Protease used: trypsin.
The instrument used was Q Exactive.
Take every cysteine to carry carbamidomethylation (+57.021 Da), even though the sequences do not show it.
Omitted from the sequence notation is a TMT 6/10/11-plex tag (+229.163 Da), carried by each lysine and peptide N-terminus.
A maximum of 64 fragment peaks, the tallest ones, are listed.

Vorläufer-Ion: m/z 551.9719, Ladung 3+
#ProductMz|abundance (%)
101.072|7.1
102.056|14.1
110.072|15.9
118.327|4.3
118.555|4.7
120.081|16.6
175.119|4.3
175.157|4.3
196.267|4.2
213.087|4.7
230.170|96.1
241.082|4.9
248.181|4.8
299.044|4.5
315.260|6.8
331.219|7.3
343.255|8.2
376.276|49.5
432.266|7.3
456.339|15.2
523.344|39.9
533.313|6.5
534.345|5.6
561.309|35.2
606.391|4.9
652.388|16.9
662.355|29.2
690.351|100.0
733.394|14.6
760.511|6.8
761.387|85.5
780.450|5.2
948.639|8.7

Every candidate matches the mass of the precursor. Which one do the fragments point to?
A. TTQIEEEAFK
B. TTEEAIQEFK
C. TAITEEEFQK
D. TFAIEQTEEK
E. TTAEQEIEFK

Answer: B, TTEEAIQEFK. Matched b and y ions per candidate: 5 for A, 10 for B, 4 for C, 3 for D and 6 for E.

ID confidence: very strong
Marked peaks: 690.351 b4; 230.170 cleaved tag; 761.387 b5; 376.276 y1; 523.344 y2; 561.309 b3; 662.355 y9^2+; 652.388 y3; 120.081 Imm-F; 733.394 a5; 102.056 Imm-E; 432.266 b2; 331.219 b1; 101.072 Imm-Q; 533.313 a3; 780.450 y4